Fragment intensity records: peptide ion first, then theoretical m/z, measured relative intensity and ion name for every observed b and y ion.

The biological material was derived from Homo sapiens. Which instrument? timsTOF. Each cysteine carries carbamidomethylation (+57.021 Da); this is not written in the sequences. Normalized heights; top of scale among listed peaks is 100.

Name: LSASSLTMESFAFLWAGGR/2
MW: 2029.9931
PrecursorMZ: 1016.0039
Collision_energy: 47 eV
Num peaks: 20
232.140 16 y(2)
289.162 27 y(3)
360.199 18 y(4)
446.225 14 b(5)
546.278 100 y(5)
559.309 15 b(6)
659.362 15 y(6)
660.356 36 b(7)
791.397 13 b(8)
806.431 12 y(7)
877.468 35 y(8)
920.439 22 b(9)
1024.536 17 y(9)
1111.568 23 y(10)
1154.540 5 b(11)
1240.611 12 y(11)
1371.651 15 y(12)
1372.645 11 b(13)
1472.699 15 y(13)
1485.729 14 b(14)

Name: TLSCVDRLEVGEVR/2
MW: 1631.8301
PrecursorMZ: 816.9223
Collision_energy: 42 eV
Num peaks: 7
274.187 85 y(2)
403.230 77 y(3)
688.362 60 y(6)
801.446 42 y(7)
957.548 67 y(8)
1072.575 100 y(9)
1359.657 23 b(12)

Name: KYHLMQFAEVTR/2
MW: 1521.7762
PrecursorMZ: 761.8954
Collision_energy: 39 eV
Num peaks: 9
429.224 59 b(3)
542.309 48 b(4)
575.315 82 y(5)
722.383 100 y(6)
850.442 98 y(7)
981.482 64 y(8)
1019.513 98 b(8)
1094.566 16 y(9)
1231.625 75 y(10)

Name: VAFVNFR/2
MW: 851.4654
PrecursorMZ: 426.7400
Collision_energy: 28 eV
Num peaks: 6
318.181 33 b(3)
322.187 27 y(2)
436.230 57 y(3)
535.299 71 y(4)
682.367 100 y(5)
753.404 57 y(6)

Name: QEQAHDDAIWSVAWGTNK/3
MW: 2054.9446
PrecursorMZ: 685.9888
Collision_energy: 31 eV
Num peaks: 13
362.203 19 y(3)
419.225 24 y(4)
448.181 32 b(8)++
504.723 59 b(9)++
605.304 67 y(5)
641.278 31 b(11)++
676.341 100 y(6)
775.410 64 y(7)
824.317 26 b(7)
862.442 92 y(8)
895.354 56 b(8)
1008.438 65 b(9)
1048.521 28 y(9)

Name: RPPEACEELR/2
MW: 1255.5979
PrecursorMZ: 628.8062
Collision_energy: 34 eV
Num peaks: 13
288.203 91 y(2)
417.246 43 y(3)
546.288 17 y(4)
551.294 93 b(5)
706.319 75 y(5)
711.324 9 b(6)
777.356 42 y(6)
840.367 100 b(7)
906.399 8 y(7)
969.409 51 b(8)
1003.451 29 y(8)
1082.494 28 b(9)
1100.504 51 y(9)

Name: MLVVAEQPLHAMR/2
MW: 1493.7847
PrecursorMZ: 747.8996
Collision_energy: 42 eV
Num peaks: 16
245.132 100 b(2)
306.159 23 y(2)
344.200 65 b(3)
377.197 54 y(3)
514.255 69 y(4)
514.306 25 b(5)
627.340 57 y(5)
643.348 48 b(6)
724.392 67 y(6)
771.407 75 b(7)
852.451 34 y(7)
981.493 45 y(8)
1052.531 88 y(9)
1118.603 20 b(10)
1151.599 68 y(10)
1250.667 25 y(11)

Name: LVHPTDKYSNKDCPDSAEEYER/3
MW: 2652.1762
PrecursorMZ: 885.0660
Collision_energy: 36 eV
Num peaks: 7
350.219 37 b(3)
467.225 100 y(3)
663.346 57 b(6)
699.854 44 b(12)++
1095.459 15 y(9)
1221.019 34 y(20)++
1612.654 23 y(13)